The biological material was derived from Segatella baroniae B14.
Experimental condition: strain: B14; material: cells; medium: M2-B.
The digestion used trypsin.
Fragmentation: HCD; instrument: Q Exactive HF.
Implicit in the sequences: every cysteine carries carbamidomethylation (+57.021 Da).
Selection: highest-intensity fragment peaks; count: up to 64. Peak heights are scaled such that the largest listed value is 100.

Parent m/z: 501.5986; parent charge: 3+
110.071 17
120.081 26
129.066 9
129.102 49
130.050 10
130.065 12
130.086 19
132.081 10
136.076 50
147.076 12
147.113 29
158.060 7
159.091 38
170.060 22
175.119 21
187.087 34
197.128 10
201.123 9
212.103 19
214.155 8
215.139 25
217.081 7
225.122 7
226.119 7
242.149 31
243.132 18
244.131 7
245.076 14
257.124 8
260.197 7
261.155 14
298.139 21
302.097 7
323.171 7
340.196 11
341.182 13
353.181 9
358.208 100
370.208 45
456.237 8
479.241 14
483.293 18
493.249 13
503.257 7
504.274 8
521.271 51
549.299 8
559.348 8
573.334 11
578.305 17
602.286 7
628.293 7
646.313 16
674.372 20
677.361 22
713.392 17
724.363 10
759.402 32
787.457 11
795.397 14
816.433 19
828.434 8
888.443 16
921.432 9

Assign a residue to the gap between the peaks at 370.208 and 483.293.
With a residue mass of 113.084, leucine or isoleucine (L/I) matches the gap of 113.085.

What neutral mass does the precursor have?
Using (m/z − 1.00728) × 3, the mass is 1501.774 Da.

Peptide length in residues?
The peptide has 13 residues.

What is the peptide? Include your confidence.
IQQLVDEGVYPNK 0.99

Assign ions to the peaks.
  129.102 y1-H2O
  130.086 y1-NH3
  136.076 immonium Y
  147.113 y1
  214.155 a2
  225.122 b2-NH3
  242.149 b2
  244.131 y2-NH3
  261.155 y2
  302.097 int. DEG
  340.196 y3-H2O
  341.182 y3-NH3
  353.181 b3-NH3
  358.208 y3
  370.208 b3
  483.293 b4
  503.257 y4-H2O
  521.271 y4
  677.361 y6
  921.432 y8

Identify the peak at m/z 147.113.
m/z 147.113 represents y1, namely the last residue (K), charge 1+.

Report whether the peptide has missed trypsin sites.
No, none.

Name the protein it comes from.
Uncharacterized protein (PBR_2836, D8DT83), residues 290 to 302.

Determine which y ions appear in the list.
y1, y2, y3, y4, y6 and y8.